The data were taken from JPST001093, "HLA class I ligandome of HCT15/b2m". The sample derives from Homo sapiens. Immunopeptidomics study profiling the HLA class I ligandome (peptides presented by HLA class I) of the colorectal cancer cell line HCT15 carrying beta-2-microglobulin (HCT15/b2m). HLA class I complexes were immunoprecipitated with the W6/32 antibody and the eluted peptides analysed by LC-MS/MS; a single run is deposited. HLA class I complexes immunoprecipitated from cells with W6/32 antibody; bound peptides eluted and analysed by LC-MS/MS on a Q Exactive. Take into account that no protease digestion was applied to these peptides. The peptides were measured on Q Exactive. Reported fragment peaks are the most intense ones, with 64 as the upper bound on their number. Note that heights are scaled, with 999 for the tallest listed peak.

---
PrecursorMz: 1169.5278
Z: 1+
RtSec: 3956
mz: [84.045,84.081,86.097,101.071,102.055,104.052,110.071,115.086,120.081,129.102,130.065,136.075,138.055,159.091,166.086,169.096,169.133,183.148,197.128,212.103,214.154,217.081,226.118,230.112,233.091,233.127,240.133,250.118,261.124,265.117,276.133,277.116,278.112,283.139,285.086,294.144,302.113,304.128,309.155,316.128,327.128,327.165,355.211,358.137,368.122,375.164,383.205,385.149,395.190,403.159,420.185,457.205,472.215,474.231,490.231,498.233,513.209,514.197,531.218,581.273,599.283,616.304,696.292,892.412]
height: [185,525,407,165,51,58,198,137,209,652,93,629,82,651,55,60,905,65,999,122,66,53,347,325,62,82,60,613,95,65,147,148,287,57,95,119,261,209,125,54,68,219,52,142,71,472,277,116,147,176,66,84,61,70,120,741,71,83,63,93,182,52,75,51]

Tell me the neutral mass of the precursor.
In daltons, 1168.521, from (m/z − 1.00728) × 1.

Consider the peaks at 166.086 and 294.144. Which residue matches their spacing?
gap=128.058; residue=glutamine (Q); residue mass=128.059

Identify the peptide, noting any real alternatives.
{"NYPVWDTQF": 0.99}

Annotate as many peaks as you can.
int. PVWD = 498.233; immonium W = 159.091; immonium Y = 136.075; a2 = 250.118; b3 = 375.164; b2 = 278.112; int. PVW = 383.205; immonium F = 120.081; immonium Q-NH3 = 84.045; int. WDT = 403.159; immonium Q = 101.071; y2-H2O = 276.133; y3 = 395.190; y2 = 294.144; int. WDT-H2O = 385.149; b4-NH3 = 457.205; y5 = 696.292; b4 = 474.231; int. WDTQ = 531.218; y1 = 166.086; y7 = 892.412

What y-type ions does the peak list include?
y1, y2, y3, y5 and y7.

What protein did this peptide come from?
Transcription initiation factor TFIID subunit 5 (TAF5, Q15542), residues 585 to 593.

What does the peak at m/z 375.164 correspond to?
Peak m/z 375.164 -> b3: the first 3 residues (NYP), charge 1+.